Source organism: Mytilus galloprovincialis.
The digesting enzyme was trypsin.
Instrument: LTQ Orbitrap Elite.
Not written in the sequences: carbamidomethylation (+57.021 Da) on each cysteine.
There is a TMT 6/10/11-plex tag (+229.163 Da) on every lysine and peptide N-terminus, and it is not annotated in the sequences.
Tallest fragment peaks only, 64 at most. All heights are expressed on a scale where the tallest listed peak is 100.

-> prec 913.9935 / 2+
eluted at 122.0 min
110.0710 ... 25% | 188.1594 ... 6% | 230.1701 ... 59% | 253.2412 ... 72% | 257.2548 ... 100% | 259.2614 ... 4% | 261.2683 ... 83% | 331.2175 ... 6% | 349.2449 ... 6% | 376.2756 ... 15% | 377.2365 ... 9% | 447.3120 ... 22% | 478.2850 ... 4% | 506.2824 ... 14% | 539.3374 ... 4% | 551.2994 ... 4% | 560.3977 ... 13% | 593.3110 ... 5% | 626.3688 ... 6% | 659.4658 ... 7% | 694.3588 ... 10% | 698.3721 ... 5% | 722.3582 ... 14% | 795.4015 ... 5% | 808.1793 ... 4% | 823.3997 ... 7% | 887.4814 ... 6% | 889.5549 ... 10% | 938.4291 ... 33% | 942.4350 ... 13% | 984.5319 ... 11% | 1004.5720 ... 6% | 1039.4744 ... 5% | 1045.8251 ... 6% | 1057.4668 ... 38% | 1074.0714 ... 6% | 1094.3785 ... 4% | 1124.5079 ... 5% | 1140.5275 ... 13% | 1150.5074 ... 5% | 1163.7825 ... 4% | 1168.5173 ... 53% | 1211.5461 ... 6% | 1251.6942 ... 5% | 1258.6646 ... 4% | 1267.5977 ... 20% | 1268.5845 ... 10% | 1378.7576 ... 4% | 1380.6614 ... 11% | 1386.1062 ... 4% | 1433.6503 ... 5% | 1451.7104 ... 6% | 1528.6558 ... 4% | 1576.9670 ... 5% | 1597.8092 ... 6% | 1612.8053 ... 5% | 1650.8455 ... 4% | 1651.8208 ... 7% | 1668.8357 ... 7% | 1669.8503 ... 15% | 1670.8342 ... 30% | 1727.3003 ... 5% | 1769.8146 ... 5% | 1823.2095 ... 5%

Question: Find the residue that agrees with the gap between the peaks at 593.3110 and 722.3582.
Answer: Measured gap 129.0472 versus residue mass 129.0426: a match to glutamate (E).

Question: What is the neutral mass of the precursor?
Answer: 1825.972 Da, obtained as 2 × (m/z − 1.00728).

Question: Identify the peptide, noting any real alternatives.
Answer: FESETDTEVIAK
Match confidence: almost certain, 99%

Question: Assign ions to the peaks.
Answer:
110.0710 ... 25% unassigned | 188.1594 ... 6% unassigned | 230.1701 ... 59% intact tag | 253.2412 ... 72% unassigned | 257.2548 ... 100% unassigned | 259.2614 ... 4% unassigned | 261.2683 ... 83% unassigned | 331.2175 ... 6% unassigned | 349.2449 ... 6% a1 | 376.2756 ... 15% y1 | 377.2365 ... 9% b1 | 447.3120 ... 22% y2 | 478.2850 ... 4% a2 | 506.2824 ... 14% b2 | 539.3374 ... 4% unassigned | 551.2994 ... 4% unassigned | 560.3977 ... 13% y3 | 593.3110 ... 5% b3 | 626.3688 ... 6% unassigned | 659.4658 ... 7% y4 | 694.3588 ... 10% a4 | 698.3721 ... 5% unassigned | 722.3582 ... 14% b4 | 795.4015 ... 5% unassigned | 808.1793 ... 4% unassigned | 823.3997 ... 7% b5 | 887.4814 ... 6% unassigned | 889.5549 ... 10% y6 | 938.4291 ... 33% b6 | 942.4350 ... 13% unassigned | 984.5319 ... 11% unassigned | 1004.5720 ... 6% y7 | 1039.4744 ... 5% b7 | 1045.8251 ... 6% unassigned | 1057.4668 ... 38% unassigned | 1074.0714 ... 6% unassigned | 1094.3785 ... 4% unassigned | 1124.5079 ... 5% unassigned | 1140.5275 ... 13% a8 | 1150.5074 ... 5% b8-H2O | 1163.7825 ... 4% unassigned | 1168.5173 ... 53% b8 | 1211.5461 ... 6% unassigned | 1251.6942 ... 5% unassigned | 1258.6646 ... 4% unassigned | 1267.5977 ... 20% b9 | 1268.5845 ... 10% unassigned | 1378.7576 ... 4% unassigned | 1380.6614 ... 11% b10 | 1386.1062 ... 4% unassigned | 1433.6503 ... 5% unassigned | 1451.7104 ... 6% b11 | 1528.6558 ... 4% unassigned | 1576.9670 ... 5% unassigned | 1597.8092 ... 6% unassigned | 1612.8053 ... 5% unassigned | 1650.8455 ... 4% unassigned | 1651.8208 ... 7% unassigned | 1668.8357 ... 7% unassigned | 1669.8503 ... 15% unassigned | 1670.8342 ... 30% unassigned | 1727.3003 ... 5% unassigned | 1769.8146 ... 5% unassigned | 1823.2095 ... 5% unassigned

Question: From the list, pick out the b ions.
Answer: b1, b2, b3, b4, b5, b6, b7, b8, b9, b10 and b11.

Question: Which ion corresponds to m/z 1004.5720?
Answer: That's y7 at m/z 1004.5720, in other words the last 7 residues (DTEVIAK), charge 1+.

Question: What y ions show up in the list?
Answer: y1, y2, y3, y4, y6 and y7.

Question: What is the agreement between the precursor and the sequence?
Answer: Error in ppm: +0.5 (calculated m/z 913.9930).